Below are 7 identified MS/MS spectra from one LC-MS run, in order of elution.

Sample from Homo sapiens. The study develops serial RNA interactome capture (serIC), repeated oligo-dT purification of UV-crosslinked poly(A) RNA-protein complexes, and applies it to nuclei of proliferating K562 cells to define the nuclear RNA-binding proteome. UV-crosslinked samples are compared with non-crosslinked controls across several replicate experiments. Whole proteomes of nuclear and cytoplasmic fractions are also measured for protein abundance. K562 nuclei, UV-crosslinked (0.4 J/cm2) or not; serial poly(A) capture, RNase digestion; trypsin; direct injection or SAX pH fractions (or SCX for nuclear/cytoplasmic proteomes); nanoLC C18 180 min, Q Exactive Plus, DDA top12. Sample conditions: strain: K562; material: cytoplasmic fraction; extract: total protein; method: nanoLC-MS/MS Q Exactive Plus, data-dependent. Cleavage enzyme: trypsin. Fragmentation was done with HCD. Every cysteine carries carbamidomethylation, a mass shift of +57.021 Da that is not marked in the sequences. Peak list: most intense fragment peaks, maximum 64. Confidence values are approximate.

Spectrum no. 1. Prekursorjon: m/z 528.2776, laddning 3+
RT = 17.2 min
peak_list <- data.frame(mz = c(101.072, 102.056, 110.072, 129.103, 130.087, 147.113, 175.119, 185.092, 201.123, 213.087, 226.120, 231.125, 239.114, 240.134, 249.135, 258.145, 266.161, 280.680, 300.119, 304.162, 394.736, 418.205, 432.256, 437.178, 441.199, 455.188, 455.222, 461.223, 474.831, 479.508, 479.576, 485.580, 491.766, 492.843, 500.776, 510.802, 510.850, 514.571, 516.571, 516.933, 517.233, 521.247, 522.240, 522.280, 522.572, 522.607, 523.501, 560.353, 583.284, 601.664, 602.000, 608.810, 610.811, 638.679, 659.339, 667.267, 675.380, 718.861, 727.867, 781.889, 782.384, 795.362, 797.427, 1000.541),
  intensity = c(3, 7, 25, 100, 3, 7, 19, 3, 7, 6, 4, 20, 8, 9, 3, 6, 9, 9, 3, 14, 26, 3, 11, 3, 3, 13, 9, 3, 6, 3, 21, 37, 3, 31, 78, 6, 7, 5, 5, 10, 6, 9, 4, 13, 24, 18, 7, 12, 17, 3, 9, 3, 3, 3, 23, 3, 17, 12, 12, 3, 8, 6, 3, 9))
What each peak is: 175.119 -> y1; 304.162 -> y2; 432.256 -> y3; 560.353 -> y4; 280.680 -> y4++; 675.380 -> y5; 394.736 -> y6++; 1000.541 -> y8; 500.776 -> y8++; 608.810 -> y10++; 659.339 -> y11++; 727.867 -> y12++; 485.580 -> y12+++; 266.161 -> b2; 583.284 -> b5; 795.362 -> b7; 491.766 -> y8-H2O++; 718.861 -> y12-H2O++; 249.135 -> b2-NH3; 226.120 -> b4-NH3++; 522.280 -> precursor-H2O+++; 522.607 -> precursor-NH3+++; 185.092 -> int. DP-CO; 213.087 -> int. DP; 239.114 -> int. HT; 240.134 -> int. KE-H2O; 258.145 -> int. KE; 441.199 -> int. DPDI; 455.188 -> int. HTTD; 102.056 -> Imm-E; 110.072 -> Imm-H
Leading candidate: KHTTDPDIDKKER, probability 99%
Share of listed intensity explained: 56%; Residues whose order the peaks leave open: T4-D5, P6-D7

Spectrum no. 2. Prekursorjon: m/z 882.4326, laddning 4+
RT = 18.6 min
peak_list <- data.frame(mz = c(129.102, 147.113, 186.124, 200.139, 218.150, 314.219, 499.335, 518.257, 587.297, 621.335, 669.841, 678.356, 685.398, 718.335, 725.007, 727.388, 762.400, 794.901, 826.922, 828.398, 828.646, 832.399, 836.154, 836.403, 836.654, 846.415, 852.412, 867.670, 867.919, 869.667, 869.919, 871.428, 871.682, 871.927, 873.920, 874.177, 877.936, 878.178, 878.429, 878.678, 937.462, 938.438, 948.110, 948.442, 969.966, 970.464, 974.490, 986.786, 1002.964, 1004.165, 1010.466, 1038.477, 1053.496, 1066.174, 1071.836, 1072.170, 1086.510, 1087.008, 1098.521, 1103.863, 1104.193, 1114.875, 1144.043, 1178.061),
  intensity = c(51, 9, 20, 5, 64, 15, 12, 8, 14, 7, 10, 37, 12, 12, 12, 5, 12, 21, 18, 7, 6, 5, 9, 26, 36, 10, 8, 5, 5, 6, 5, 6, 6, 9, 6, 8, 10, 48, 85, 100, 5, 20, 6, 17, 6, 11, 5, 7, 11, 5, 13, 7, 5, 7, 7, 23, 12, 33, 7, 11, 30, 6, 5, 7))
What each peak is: 147.113 -> y1; 218.150 -> y2; 518.257 -> y6; 718.335 -> y8; 974.490 -> y10; 587.297 -> y12++; 794.901 -> y16++; 852.412 -> y17++; 1086.510 -> y22++; 948.110 -> y29+++; 1071.836 -> y33+++; 836.154 -> y34++++; 186.124 -> b2; 314.219 -> b3; 499.335 -> b5; 685.398 -> b7; 621.335 -> b13++; 678.356 -> b14++; 762.400 -> b16++; 826.922 -> b17++; 969.966 -> b20++; 1103.863 -> b34+++; 129.102 -> y1-H2O; 200.139 -> y2-H2O; 871.927 -> y18-H2O++; 669.841 -> b14-NH3++; 877.936 -> precursor-H2O++++; 878.178 -> precursor-NH3++++; 836.403 -> y34++++ M+1; 836.654 -> y34++++ M+2; 878.429 -> precursor-NH3++++ M+1; 878.678 -> precursor-NH3++++ M+2; 948.442 -> y29+++ M+1; 970.464 -> b20++ M+1; 1072.170 -> y33+++ M+1; 1104.193 -> b34+++ M+1
Leading candidate: GKKGKADAGKEGNNPAENGDAKTDQAQKAEGAGDAK, probability 90%
Share of listed intensity explained: 78%; Residues whose order the peaks leave open: G1-K2, G4-K5, A6-D7, A8-N13, P15-A16, N18-G19, A21-D24, Q25-A26, Q27-K28, A29-E30, G31-D34

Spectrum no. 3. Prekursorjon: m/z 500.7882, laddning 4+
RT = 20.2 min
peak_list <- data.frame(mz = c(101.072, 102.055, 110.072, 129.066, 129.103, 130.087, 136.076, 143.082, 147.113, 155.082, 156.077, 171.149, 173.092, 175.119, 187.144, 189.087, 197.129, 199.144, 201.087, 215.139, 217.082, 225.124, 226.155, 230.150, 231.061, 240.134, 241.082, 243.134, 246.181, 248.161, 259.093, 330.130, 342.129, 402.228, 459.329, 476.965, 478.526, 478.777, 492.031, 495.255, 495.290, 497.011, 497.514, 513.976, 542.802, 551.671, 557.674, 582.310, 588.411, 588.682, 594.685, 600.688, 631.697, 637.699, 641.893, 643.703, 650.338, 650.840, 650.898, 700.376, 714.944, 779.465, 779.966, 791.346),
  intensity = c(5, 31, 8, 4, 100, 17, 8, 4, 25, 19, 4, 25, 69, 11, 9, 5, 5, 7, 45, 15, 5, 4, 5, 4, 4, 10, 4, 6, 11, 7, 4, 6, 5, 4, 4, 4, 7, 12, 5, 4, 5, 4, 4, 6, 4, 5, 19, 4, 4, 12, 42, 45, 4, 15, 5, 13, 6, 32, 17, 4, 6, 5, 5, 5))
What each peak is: 147.113 -> y1; 248.161 -> y2; 588.411 -> y5; 650.898 -> y11++; 714.944 -> y12++; 476.965 -> y12+++; 779.465 -> y13++; 557.674 -> y14+++; 600.688 -> y15+++; 643.703 -> y16+++; 201.087 -> b2; 330.130 -> b3; 129.103 -> y1-H2O; 130.087 -> y1-NH3; 230.150 -> y2-H2O; 641.893 -> y11-H2O++; 173.092 -> a2; 102.055 -> Imm-E; 779.966 -> y13++ M+1
Leading candidate: AEELEKPKETEKVKITK, probability 99%
Share of listed intensity explained: 53%; Residues whose order the peaks leave open: P7-K12, V13-I15

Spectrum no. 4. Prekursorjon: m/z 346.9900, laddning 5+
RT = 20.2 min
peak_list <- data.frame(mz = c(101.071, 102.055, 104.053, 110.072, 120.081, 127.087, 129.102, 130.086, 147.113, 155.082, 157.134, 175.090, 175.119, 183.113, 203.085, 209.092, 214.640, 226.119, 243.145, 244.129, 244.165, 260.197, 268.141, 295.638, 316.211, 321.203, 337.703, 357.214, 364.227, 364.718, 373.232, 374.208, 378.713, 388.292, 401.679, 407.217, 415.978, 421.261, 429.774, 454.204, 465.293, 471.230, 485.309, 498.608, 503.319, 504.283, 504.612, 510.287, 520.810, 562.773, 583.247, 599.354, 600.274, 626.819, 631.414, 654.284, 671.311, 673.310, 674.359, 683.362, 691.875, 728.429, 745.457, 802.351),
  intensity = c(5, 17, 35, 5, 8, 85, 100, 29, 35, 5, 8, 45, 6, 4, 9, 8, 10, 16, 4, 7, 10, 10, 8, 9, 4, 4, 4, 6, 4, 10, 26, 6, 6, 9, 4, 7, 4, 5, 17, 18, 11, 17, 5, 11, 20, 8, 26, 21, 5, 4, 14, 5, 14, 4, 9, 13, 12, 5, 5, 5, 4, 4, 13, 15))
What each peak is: 147.113 -> y1; 260.197 -> y2; 388.292 -> y3; 503.319 -> y4; 631.414 -> y5; 316.211 -> y5++; 745.457 -> y6; 373.232 -> y6++; 429.774 -> y7++; 465.293 -> y8++; 510.287 -> y13+++; 203.085 -> b2; 244.129 -> b4++; 673.310 -> b6; 802.351 -> b7; 401.679 -> b7++; 129.102 -> y1-H2O; 130.086 -> y1-NH3; 485.309 -> y4-H2O; 728.429 -> y6-NH3; 364.227 -> y6-H2O++; 364.718 -> y6-NH3++; 421.261 -> y7-NH3++; 520.810 -> y9-H2O++; 175.090 -> a2; 243.145 -> int. NK; 357.214 -> int. DKI; 471.230 -> int. QRAD; 101.071 -> Imm-Q; 102.055 -> Imm-E; 104.053 -> Imm-M
Leading candidate: AMQRADEALNKDKIK, probability 99%
Share of listed intensity explained: 59%; Residues whose order the peaks leave open: A1-M2, Q3-R4, A5-D6

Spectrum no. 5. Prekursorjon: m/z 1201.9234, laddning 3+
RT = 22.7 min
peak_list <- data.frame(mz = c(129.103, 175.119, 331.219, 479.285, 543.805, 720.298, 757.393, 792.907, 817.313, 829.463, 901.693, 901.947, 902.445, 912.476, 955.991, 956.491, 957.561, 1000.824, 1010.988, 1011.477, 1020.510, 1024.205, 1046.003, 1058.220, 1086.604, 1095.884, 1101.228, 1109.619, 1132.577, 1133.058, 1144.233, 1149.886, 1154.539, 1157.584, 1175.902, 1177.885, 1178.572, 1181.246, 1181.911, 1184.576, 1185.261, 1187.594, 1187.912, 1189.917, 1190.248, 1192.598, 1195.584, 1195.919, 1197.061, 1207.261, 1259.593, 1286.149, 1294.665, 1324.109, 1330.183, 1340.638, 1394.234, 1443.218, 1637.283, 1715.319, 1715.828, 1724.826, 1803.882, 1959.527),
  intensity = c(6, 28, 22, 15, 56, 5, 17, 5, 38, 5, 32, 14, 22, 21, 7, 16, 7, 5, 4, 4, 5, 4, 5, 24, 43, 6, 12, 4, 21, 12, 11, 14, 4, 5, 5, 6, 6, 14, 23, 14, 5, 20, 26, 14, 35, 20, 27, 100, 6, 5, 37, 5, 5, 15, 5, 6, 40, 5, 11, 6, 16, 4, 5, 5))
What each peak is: 175.119 -> y1; 331.219 -> y2; 829.463 -> y7; 957.561 -> y8; 479.285 -> y8++; 1086.604 -> y9; 543.805 -> y9++; 757.393 -> y14++; 792.907 -> y15++; 912.476 -> y18++; 955.991 -> y19++; 1132.577 -> y22++; 1294.665 -> y25++; 1330.183 -> y26++; 1394.234 -> y27++; 1058.220 -> y31+++; 1101.228 -> y32+++; 817.313 -> b7; 1340.638 -> b12; 1046.003 -> b20++; 1259.593 -> b25++; 1324.109 -> b26++; 1637.283 -> b32++; 1715.319 -> b33++; 1187.594 -> y23-H2O++; 1286.149 -> y25-NH3++; 1443.218 -> y28-NH3++; 1195.919 -> precursor-H2O+++; 1715.828 -> b33++ M+1
Leading candidate: [Acetyl]-MEEGGRDKAPVQPQQSPAAAPGGTDEKPSGKERR, probability 90%
Share of listed intensity explained: 60%; Residues whose order the peaks leave open: M1-E2, G4-D7, P10-Q12, P13-Q15, P17-A19, P21-D25, P28-E32

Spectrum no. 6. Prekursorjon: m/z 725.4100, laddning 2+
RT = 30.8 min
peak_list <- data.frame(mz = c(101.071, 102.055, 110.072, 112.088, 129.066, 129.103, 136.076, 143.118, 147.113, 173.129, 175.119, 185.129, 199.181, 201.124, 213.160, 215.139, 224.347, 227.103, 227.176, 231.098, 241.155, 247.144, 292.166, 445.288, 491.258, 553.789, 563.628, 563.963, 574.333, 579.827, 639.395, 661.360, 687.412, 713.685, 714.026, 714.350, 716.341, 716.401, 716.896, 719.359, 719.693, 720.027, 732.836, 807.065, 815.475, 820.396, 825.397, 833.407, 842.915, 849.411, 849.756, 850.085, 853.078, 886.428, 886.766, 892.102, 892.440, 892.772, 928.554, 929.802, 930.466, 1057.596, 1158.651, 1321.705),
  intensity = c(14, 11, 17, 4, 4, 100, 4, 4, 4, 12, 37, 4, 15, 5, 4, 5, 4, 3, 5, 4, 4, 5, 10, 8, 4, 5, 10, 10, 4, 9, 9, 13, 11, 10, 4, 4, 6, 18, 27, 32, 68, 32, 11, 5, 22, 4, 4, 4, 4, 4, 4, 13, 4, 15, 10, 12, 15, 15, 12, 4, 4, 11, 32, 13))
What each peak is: 175.119 -> y1; 445.288 -> y4; 574.333 -> y5; 687.412 -> y6; 815.475 -> y7; 928.554 -> y8; 1057.596 -> y9; 1158.651 -> y10; 579.827 -> y10++; 1321.705 -> y11; 661.360 -> y11++; 292.166 -> b2; 716.401 -> precursor-H2O++; 716.896 -> precursor-NH3++; 101.071 -> Imm-Q; 102.055 -> Imm-E; 112.088 -> Imm-R-NH3; 136.076 -> Imm-Y
Leading candidate: KYTELQLEAAKR, probability 99%
Share of listed intensity explained: 33%; Residues whose order the peaks leave open: A9-K11

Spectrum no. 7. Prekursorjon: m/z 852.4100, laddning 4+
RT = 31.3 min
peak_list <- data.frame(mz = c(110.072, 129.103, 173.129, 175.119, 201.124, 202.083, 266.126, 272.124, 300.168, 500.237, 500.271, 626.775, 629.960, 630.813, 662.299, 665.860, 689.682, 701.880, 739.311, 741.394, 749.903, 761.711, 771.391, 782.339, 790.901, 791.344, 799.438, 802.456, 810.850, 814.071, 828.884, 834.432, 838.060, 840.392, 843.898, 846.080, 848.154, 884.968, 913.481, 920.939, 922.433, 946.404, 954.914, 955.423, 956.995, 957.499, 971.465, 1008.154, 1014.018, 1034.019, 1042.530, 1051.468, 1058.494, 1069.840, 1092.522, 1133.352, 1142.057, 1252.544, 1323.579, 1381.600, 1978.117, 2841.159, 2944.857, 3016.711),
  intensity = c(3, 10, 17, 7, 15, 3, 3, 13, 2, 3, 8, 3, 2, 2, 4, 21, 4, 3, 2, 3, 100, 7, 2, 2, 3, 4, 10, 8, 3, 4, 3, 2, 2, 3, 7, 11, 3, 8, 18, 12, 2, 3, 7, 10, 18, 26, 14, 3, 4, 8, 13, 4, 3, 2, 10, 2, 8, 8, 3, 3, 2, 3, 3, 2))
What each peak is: 175.119 -> y1; 802.456 -> y7; 665.860 -> y12++; 749.903 -> y14++; 500.271 -> y14+++; 799.438 -> y15++; 884.968 -> y17++; 913.481 -> y18++; 956.995 -> y19++; 1014.018 -> y20++; 1042.530 -> y21++; 201.124 -> b2; 1051.468 -> b9; 1252.544 -> b11; 626.775 -> b11++; 1323.579 -> b12; 662.299 -> b12++; 791.344 -> b15++; 954.914 -> b19++; 741.394 -> y14-NH3++; 1034.019 -> y21-NH3++; 739.311 -> b14-NH3++; 782.339 -> b15-H2O++; 810.850 -> b16-H2O++; 946.404 -> b19-NH3++; 173.129 -> a2; 848.154 -> precursor-NH3++++; 202.083 -> int. SN; 955.423 -> b19++ M+1; 957.499 -> y19++ M+1
Leading candidate: SLADYRTEDSNAGNSGGNVPAPDSTKGSLKQNR, probability 90%
Share of listed intensity explained: 68%; Residues whose order the peaks leave open: S1-L2, A3-D9, S10-N11, G17-N18, P20-A21, P22-K26, G27-N32